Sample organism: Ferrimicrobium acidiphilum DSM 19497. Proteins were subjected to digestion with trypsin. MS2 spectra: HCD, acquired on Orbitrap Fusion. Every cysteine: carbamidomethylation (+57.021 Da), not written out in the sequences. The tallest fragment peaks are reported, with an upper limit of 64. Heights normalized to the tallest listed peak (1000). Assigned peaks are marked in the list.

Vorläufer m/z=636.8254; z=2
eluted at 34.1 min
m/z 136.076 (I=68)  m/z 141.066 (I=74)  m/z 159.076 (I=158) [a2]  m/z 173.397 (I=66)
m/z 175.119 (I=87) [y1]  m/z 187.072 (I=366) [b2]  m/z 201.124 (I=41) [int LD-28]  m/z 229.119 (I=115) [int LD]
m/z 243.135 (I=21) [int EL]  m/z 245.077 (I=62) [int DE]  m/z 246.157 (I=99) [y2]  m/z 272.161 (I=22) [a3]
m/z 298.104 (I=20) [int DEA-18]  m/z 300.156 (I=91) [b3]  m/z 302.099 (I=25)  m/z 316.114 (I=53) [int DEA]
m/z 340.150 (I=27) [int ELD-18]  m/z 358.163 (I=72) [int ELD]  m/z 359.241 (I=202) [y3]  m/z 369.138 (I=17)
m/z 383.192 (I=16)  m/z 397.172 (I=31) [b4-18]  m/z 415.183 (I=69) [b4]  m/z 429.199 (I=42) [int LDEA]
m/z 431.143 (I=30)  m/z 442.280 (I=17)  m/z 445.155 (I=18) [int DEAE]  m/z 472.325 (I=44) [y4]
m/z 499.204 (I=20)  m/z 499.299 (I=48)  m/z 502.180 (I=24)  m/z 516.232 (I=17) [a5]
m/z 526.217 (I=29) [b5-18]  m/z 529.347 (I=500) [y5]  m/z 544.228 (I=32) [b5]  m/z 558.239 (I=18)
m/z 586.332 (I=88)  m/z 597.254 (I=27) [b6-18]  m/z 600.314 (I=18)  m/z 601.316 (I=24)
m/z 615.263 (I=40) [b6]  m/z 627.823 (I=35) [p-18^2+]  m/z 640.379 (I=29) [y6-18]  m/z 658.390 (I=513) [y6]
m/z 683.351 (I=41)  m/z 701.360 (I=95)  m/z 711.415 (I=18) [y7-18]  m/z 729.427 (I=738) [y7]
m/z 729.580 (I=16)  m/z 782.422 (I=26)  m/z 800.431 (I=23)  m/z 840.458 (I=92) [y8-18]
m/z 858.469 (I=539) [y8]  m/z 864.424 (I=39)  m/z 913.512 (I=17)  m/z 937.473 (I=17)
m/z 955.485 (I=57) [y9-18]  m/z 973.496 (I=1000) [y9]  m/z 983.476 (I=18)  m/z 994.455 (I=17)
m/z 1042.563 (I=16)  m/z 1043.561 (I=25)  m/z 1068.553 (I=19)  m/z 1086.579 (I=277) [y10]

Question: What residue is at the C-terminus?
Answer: Arginine, R.

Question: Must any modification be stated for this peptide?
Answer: No, there is none to report.

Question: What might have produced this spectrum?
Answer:
#1 GELDEAEGILAR (99%)
Probable co-eluting peptide: TYVHVTVLEYDSGGPLR, 3+, precursor 635.99. Ions: y4 = 442.280, y5 = 499.299, y6 = 586.332, b5 = 600.314, b6 = 701.360, b7 = 800.431, y8 = 864.424, b8 = 913.512, b9 = 1042.563